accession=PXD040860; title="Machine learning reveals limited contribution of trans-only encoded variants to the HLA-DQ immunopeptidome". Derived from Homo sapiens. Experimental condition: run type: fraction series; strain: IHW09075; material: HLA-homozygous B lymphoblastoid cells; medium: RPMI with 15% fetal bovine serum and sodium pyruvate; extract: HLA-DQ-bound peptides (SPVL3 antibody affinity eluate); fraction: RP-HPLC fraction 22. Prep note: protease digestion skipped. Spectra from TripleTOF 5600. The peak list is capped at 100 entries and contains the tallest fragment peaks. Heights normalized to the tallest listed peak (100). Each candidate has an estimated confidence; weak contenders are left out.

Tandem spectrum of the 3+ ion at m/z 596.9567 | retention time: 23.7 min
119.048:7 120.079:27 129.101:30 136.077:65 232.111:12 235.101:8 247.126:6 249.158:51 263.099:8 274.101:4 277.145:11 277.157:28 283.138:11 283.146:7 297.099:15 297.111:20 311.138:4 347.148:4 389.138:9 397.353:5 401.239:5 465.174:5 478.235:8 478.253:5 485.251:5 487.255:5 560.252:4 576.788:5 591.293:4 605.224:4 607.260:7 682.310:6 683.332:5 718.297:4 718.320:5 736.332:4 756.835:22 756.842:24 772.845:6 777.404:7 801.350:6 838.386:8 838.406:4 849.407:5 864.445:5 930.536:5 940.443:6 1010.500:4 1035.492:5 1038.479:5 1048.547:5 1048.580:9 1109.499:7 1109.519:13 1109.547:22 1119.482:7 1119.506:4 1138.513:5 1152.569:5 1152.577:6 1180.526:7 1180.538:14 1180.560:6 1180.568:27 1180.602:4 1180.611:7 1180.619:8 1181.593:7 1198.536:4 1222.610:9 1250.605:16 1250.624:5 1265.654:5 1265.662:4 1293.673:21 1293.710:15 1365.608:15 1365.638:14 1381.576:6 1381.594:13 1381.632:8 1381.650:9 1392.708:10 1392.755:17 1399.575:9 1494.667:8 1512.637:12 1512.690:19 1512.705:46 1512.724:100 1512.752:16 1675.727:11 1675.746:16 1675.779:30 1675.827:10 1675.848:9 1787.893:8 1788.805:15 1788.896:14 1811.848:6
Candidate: IYFDSDAKIEECKDL
Confidence: 0.99
Other candidates: nothing close
PTMs: none | Formula: C79H121N17O28S | Error: +10.9 ppm | Bond coverage: 10 of 14 | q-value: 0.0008 | From protein: Mucolipin-2 (MCOLN2, Q8IZK6) | Protein positions: 263-277 | Taxon: Homo sapiens | Residues the ladder does not order: S5-D6, A7-K8, C12-K13, D14-L15
Fragment assignments:
F immonium 120.08
Y immonium 136.08
y2 247.13
a2 249.16
internal SDA 274.10
b2 277.16
internal DSDA 389.14
y4 478.24
parent-NH3^3 591.29
y5 607.26
y12^2 683.33
y6-H2O 718.30
y6 736.33
y13^2 756.84
y14^2 838.39
y7 849.41
b8 940.44
b9-H2O 1035.49
y9 1048.55
y11 1250.61
y12 1365.61
y13-H2O 1494.67
y13 1512.69
y14 1675.75